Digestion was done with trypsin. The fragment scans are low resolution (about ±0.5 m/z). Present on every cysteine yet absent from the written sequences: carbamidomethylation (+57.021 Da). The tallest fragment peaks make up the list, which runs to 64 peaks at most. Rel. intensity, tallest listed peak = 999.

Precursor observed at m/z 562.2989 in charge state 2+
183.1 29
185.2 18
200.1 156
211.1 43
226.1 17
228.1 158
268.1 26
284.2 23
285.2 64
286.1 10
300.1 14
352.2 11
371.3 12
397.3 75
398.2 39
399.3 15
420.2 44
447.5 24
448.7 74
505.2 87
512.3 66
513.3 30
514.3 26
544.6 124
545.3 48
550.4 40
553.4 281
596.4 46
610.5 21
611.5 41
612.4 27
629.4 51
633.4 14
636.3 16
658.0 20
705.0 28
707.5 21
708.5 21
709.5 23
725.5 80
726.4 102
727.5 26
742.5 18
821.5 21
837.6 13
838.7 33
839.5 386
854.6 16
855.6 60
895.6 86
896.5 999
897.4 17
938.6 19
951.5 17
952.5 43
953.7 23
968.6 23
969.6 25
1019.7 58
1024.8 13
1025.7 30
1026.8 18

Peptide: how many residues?
10 amino acid residues.

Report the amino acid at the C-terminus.
Lysine (K).

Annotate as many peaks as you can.
629.4 [y5] | 839.5 [y7 +PL] | 896.5 [y8 +G] | 505.2 [y9++ +L] | 228.1 [b2 +NL] | 285.2 [b3 +G] | 610.5 [b6 +PLD] | 838.7 [b8 +DI] | 969.6 [b9 +M] | 611.5 [y5-H2O] | 211.1 [b2-NH3] | 952.5 [b9-NH3] | 200.1 [a2] | 553.4 [precursor-H2O++] | 897.4 [y8 13C] | 953.7 [b9-NH3 13C]

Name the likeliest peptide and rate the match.
NLGPLDDIMK[Label:13C(6)15N(2)]
Match probability: 99%

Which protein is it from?
Signal recognition particle protein (ffh, A0A0H3K7R7), residues 343 to 352.